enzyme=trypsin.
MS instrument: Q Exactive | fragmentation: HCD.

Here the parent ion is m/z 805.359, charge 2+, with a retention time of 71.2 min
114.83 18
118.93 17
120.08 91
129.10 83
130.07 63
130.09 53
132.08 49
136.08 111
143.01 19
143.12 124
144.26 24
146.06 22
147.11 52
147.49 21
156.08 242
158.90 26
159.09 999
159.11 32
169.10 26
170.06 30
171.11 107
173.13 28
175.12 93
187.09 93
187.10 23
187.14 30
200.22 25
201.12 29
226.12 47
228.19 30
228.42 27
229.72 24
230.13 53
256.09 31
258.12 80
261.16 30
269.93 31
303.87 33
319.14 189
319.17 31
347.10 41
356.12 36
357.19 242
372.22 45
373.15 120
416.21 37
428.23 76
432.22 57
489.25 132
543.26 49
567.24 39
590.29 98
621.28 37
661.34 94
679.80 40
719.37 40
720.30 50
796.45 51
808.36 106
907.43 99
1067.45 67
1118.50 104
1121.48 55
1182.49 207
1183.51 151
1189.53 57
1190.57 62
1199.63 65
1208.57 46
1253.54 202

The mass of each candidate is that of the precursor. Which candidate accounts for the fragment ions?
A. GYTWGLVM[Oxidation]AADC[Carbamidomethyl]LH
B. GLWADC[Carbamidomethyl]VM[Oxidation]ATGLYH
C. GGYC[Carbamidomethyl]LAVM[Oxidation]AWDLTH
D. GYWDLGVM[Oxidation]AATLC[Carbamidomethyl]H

B, peptide GLWADC[Carbamidomethyl]VM[Oxidation]ATGLYH.

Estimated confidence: 0.99
Peak assignments:
136.08: imm Y
143.12: a2
156.08: y1
159.09: imm W
171.11: b2
230.13: internal-WA-28
258.12: internal-WA
319.14: y2
347.10: internal-ADC[Carbamidomethyl]
357.19: b3
373.15: internal-WAD
428.23: b4
432.22: y3
489.25: y4
543.26: b5
590.29: y5
661.34: y6
720.30: y12^2
808.36: y7
907.43: y8
1067.45: y9
1118.50: y10-64
1121.48: b10
1182.49: y10
1189.53: y11-64
1253.54: y11